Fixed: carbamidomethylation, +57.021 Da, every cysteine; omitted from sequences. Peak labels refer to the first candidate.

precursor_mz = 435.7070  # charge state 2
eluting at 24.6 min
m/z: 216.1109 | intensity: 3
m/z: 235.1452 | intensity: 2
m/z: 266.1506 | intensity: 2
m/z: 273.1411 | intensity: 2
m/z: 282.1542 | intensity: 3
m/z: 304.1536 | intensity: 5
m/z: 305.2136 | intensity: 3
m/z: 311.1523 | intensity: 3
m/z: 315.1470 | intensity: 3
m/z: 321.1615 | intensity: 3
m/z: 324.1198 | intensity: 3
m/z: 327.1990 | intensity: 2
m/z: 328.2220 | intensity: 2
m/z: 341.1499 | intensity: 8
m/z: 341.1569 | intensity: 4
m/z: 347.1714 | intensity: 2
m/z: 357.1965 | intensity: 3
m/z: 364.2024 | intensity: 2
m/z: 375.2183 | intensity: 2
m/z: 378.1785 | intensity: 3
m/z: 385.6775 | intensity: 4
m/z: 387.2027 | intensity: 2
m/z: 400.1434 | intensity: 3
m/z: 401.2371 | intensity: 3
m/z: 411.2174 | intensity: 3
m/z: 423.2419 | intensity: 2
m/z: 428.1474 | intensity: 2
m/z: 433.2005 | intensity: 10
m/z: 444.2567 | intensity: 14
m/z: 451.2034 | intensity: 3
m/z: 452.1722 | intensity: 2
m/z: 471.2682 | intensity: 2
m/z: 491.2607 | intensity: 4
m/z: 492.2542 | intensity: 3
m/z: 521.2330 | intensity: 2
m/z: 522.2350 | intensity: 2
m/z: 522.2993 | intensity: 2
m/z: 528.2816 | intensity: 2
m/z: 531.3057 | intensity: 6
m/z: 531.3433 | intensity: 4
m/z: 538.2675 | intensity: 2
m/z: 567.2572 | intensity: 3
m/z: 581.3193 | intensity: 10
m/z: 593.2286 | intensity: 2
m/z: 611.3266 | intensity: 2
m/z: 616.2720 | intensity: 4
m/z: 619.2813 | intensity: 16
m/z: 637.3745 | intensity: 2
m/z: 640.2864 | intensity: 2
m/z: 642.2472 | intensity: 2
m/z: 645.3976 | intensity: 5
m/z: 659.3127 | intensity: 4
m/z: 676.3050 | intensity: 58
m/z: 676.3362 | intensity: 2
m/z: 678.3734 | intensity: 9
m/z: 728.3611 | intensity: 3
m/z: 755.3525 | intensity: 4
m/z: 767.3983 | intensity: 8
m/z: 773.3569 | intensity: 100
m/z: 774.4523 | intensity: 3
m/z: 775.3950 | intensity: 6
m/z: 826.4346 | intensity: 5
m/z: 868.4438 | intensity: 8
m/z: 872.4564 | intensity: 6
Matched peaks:
| m/z | ion |
|---|---|
| 433.2005 | y3+ +EER |
| 619.2813 | y4+ +W |
| 676.3050 | y5+ +G |
| 773.3569 | y6+ +P |
| 567.2572 | b5+ |
| 755.3525 | y6-H2O+ |
| 378.1785 | y6-H2O++ |
Potential peptides:
1. PPGWEER [99%]
Modifications: none; Theoretical neutral mass: 869.4032 Da; Mass error: -4.3 ppm; Matched intensity: 48%; Termini: one end was not made by the enzyme; Order not shown by the fragments: E6-R7

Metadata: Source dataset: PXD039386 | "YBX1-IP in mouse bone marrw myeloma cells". Organism of origin: Mus musculus. Experimental condition: material: bone marrow myeloma cells; treatment: immunoprecipitation with anti-YBX1 antibody; extract: YBX1 immunoprecipitate, in-gel trypsin digest. Digestion of the proteins employed trypsin. The measurements used Q Exactive HF as the mass spectrometer and CID for fragmentation.